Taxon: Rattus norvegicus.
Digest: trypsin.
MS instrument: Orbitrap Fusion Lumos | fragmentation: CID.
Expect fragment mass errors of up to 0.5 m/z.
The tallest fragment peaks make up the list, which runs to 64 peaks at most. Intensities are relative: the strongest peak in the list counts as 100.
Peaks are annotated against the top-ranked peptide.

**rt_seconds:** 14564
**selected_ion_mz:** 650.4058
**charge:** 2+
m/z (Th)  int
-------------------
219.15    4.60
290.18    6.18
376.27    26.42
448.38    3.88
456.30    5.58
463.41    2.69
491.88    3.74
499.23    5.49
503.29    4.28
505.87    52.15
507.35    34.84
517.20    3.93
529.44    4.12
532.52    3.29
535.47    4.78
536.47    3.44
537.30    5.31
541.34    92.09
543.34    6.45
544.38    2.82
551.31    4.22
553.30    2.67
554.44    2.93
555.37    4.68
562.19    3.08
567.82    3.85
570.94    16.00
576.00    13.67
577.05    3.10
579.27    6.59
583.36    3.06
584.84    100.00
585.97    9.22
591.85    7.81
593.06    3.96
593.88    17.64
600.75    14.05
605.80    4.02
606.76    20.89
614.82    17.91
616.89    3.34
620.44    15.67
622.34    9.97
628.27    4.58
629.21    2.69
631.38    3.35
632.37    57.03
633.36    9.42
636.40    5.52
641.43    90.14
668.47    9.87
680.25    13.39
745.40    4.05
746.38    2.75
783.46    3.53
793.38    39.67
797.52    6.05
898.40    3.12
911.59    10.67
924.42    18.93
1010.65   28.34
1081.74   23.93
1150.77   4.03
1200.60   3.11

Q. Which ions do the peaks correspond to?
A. 219.15 = y2, 290.18 = y3, 503.29 = y5, 555.37 = b3, 632.37 = y6, 633.36 = y6 iso1, 641.43 = precursor-H2O++, 668.47 = b4, 745.40 = y7, 797.52 = b5, 911.59 = b6, 1010.65 = b7, 1081.74 = b8, 1150.77 = b9-H2O

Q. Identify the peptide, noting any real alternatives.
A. [TMT6plex]-VLLIENVASL - secure

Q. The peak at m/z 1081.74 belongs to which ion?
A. The identity of the m/z 1081.74 peak is b8: the first 8 residues (VLLIENVA), charge 1+.

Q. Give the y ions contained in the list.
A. y2, y3, y5, y6 and y7.

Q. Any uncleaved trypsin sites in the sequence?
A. Zero.

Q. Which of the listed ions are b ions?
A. b3, b4, b5, b6, b7 and b8.